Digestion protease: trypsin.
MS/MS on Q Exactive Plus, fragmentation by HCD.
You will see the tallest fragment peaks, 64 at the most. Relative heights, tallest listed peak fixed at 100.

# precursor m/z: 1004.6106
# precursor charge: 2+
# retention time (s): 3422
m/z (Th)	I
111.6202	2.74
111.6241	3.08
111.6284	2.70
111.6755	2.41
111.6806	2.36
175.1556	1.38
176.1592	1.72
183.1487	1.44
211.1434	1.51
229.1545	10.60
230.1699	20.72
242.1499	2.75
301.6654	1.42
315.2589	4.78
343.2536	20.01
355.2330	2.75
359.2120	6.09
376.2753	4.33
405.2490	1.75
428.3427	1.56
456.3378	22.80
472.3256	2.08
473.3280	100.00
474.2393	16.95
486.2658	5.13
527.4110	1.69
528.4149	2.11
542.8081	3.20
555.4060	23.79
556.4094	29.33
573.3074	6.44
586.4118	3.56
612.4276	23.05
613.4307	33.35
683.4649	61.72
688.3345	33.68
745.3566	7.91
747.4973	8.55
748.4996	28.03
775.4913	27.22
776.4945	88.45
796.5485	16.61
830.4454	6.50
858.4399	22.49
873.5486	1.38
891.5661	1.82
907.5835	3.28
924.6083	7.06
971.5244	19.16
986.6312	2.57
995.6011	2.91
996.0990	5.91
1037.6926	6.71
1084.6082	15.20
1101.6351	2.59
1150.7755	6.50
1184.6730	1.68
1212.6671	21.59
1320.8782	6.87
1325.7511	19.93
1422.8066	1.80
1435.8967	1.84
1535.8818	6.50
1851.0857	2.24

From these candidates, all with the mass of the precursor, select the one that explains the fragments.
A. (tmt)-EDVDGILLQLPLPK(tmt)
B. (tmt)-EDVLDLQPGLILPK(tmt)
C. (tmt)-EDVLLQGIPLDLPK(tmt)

The answer is A. b and y ion matches: 22 for A, 9 for B and 9 for C.

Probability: 99%
Ion assignments: {"376.28": "y1", "473.33": "y2", "586.41": "y3", "683.46": "y4", "796.55": "y5", "924.61": "y6", "1037.69": "y7", "1150.78": "y8", "1320.88": "y10", "1435.90": "y11", "359.21": "b1", "474.24": "b2", "573.31": "b3", "688.33": "b4", "745.36": "b5", "858.44": "b6", "971.52": "b7", "1084.61": "b8", "1212.67": "b9", "1325.75": "b10", "1422.81": "b11", "1535.88": "b12", "907.58": "y6-NH3", "830.45": "a6", "1184.67": "a9", "995.60": "prec-H2O²⁺", "996.10": "prec-NH3²⁺", "183.15": "int LP-CO", "211.14": "int LP", "242.15": "int LQ", "355.23": "int LLQ", "230.17": "tag ion"}